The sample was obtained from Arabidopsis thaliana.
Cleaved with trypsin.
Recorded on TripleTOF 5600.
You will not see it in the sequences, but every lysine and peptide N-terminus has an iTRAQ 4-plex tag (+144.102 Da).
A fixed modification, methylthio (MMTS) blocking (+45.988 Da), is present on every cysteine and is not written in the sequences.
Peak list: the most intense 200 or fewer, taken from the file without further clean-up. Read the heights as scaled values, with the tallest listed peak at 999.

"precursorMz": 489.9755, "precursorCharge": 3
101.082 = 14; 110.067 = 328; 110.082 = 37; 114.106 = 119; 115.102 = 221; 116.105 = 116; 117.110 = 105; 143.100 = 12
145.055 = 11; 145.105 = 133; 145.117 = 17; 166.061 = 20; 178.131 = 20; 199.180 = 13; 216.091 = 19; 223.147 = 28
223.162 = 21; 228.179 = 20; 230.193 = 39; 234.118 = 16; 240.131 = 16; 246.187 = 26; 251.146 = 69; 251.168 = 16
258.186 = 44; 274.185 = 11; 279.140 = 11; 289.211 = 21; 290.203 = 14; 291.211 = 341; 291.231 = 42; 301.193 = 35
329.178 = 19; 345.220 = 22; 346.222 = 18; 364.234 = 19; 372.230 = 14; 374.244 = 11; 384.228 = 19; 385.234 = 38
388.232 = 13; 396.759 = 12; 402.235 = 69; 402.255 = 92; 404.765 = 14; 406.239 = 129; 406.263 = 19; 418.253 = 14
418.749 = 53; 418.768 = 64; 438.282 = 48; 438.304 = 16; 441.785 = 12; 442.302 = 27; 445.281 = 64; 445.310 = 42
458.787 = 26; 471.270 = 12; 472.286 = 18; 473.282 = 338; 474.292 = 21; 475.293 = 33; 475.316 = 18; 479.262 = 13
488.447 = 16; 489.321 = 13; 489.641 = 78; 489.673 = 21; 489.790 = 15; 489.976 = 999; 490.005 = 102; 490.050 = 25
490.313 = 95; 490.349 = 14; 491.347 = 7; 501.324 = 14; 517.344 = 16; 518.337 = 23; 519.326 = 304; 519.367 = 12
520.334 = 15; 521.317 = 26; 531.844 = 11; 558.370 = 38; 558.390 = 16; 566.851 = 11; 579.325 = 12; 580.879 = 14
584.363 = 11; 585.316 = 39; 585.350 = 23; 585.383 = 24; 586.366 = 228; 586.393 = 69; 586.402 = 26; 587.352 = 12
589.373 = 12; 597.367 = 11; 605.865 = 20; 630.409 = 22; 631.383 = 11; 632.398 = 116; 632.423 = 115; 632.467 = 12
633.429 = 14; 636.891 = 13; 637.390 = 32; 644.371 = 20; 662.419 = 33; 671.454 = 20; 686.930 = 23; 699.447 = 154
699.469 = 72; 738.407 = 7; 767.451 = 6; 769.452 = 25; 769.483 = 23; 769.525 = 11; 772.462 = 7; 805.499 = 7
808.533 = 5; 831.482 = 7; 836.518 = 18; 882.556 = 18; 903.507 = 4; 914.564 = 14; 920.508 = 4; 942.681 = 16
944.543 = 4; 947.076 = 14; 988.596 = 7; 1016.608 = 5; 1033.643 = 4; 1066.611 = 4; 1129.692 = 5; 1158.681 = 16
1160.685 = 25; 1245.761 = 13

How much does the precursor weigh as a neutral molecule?
M = (m/z − 1.00728) × 3 = 1466.905 Da.

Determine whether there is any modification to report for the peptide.
No, there is none to report.

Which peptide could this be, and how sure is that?
ISGAILHLIDK, 99%

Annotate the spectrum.
114.106: reporter, 115.102: reporter, 116.105: reporter, 117.110: reporter, 230.193: a1, 274.185: y1-NH3, 291.211: y1, 329.178: internal SGAI, 345.220: b2, 364.234: internal ILH, 374.244: a3, 384.228: b3-H2O, 385.234: y5^2, 388.232: y2-H2O, 402.255: b3, 406.239: y2, 418.749: b7^2, 441.785: y6^2, 473.282: b4, 475.293: b8^2, 479.262: internal HLID, 489.976: precursor^3, 490.313: precursor^3 M+1, 501.324: y3-H2O, 519.326: y3, 520.334: y3 M+1, 531.844: b9^2, 558.370: a5, 586.366: b5, 605.865: y10^2, 632.398: y4, 671.454: a6, 699.447: b6, 769.483: y5, 836.518: b7, 882.556: y6

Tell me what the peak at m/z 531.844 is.
That's b9^2 at m/z 531.844, in other words the first 9 residues (ISGAILHLI), charge 2+.

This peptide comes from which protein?
Protein EARLY-RESPONSIVE TO DEHYDRATION 7, chloroplastic (ERD7, O48832), residues 75 to 85; number of other genes with the same peptide: 1.